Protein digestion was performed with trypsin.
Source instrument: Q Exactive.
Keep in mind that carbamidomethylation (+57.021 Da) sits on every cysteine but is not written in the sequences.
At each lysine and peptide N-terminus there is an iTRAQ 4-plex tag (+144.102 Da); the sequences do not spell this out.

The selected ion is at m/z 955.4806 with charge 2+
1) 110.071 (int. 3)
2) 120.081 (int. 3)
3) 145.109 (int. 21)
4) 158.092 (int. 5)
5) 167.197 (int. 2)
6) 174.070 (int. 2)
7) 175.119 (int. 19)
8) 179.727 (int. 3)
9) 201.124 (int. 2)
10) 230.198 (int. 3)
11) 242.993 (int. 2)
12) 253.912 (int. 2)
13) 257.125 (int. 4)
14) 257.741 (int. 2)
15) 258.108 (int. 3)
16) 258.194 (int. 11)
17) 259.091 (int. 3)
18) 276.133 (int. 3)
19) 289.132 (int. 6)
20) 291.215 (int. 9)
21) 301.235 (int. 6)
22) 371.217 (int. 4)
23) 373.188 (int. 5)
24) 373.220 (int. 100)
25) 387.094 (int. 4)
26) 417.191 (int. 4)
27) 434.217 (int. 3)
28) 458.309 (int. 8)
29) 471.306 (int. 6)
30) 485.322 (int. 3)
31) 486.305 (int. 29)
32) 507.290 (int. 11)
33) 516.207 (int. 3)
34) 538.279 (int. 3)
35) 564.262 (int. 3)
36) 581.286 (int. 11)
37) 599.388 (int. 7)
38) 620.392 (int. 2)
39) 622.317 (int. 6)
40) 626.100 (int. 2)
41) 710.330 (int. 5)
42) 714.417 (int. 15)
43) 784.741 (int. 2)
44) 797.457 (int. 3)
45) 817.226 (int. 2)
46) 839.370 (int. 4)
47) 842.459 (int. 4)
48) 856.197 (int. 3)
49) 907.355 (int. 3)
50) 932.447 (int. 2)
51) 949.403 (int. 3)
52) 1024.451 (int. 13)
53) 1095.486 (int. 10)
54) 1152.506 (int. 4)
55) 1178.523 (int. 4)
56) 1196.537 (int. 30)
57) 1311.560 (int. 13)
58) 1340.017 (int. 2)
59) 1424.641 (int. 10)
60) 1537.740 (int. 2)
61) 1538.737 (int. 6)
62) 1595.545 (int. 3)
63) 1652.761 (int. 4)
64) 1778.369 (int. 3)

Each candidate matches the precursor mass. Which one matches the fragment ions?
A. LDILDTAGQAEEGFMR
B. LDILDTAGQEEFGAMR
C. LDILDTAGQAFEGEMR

B, namely LDILDTAGQEEFGAMR. The counts of b and y ions that match are 14 for A, 17 for B and 14 for C.

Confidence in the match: fairly high
Labelled peaks: 175.119 y1; 434.217 y4; 581.286 y5; 710.330 y6; 839.370 y7; 1024.451 y9; 1095.486 y10; 1196.537 y11; 1311.560 y12; 1424.641 y13; 1537.740 y14; 1652.761 y15; 258.194 b1; 373.220 b2; 486.305 b3; 599.388 b4; 714.417 b5; 158.092 y1-NH3; 289.132 y2-NH3; 417.191 y4-NH3; 564.262 y5-NH3; 1178.523 y11-H2O; 797.457 b6-H2O; 230.198 a1; 458.309 a3; 257.125 AGQ internal; 258.108 QE internal; 259.091 EE internal; 276.133 FGA internal; 120.081 imm. F; 145.109 tag ion